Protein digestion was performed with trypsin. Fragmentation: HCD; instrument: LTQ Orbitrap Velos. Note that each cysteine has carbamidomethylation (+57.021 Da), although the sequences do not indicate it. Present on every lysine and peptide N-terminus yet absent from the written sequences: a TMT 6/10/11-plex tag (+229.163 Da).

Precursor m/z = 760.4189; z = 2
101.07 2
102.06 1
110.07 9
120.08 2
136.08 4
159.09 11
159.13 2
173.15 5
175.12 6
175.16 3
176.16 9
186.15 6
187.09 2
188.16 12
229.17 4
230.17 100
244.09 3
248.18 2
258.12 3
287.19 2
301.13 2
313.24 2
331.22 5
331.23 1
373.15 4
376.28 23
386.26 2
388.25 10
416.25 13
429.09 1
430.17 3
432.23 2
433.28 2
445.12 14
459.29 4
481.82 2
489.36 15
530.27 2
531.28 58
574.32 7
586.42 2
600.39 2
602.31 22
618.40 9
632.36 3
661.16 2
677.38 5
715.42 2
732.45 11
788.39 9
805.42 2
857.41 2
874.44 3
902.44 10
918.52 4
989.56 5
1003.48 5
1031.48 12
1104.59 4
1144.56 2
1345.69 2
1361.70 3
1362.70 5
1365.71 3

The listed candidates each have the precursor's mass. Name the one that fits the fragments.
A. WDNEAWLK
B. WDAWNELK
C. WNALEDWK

Option B, WDAWNELK.

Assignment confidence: confident
Ion assignments: {"intact tag": 230.17, "b2": 531.28, "y1": 376.28, "b3": 602.31, "y2": 489.36, "b1": 416.25, "b6": 1031.48, "W immonium": 159.09, "y4": 732.45, "b5": 902.44, "a1": 388.25, "y3": 618.40, "b4": 788.39, "a3": 574.32, "y6": 989.56, "a6": 1003.48, "y5": 918.52, "internal DAW": 373.15, "y7": 1104.59, "internal NE": 244.09, "a5": 874.44, "internal AW": 258.12, "internal WNE": 430.17, "y3-H2O": 600.39, "b7": 1144.56, "internal WN": 301.13, "y4-NH3": 715.42, "E immonium": 102.06}